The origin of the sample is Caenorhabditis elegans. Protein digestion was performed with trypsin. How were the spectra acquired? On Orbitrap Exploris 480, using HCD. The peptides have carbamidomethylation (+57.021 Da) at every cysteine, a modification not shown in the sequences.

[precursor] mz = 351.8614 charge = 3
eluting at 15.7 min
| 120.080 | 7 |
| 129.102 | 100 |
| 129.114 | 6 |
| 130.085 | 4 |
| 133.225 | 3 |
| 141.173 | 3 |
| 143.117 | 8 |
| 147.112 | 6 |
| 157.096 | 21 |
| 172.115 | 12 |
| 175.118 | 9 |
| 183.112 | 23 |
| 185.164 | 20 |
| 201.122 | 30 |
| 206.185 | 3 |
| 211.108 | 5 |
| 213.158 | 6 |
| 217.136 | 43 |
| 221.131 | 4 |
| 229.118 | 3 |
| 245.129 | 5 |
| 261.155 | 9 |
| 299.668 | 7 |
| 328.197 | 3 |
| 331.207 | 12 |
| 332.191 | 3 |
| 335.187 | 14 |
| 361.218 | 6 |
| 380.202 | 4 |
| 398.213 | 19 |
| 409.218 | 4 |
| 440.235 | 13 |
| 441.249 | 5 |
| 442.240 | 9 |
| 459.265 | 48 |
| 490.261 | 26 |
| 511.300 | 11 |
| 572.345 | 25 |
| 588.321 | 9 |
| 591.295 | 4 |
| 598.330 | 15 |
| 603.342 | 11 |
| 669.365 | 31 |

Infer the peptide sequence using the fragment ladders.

A neutral mass of 1052.562 Da follows from the precursor at m/z 351.8614 with charge 3+.

We read the y series from the C-terminus, starting from water plus a proton (19.018):
y1 147.112: +128.094 = K
y 261.155: +114.043 = perhaps N, or G + G
y 398.213: +137.058 = H
y 511.300: +113.087 = L/I
y 598.330: +87.030 = S
y 669.365: +71.035 = A
Delta (MH+ - last y): 384.20 = residues not identified by this step

From these steps alone: <gap 384.20>ASLH<gap 114.043>K. Any L could be I.

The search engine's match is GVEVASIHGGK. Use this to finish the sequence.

384.20: GVEV, 384.201 by calculation
114.043: GG, 114.043 by calculation
The whole peptide comes to 1052.561 Da, against 1052.562 measured.

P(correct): 99%
Assignments:
129.10 → a2
130.09 → y1-NH3
147.11 → y1
157.10 → b2
183.11 → int. SI-H2O
201.12 → int. SI
211.11 → int. VE-H2O
229.12 → int. VE
261.16 → y3
299.67 → y6++
335.19 → y7++
380.20 → y4-H2O
398.21 → y4
409.22 → int. ASIH
440.24 → y9-H2O++
490.26 → y10-NH3++
511.30 → y5
598.33 → y6
669.37 → y7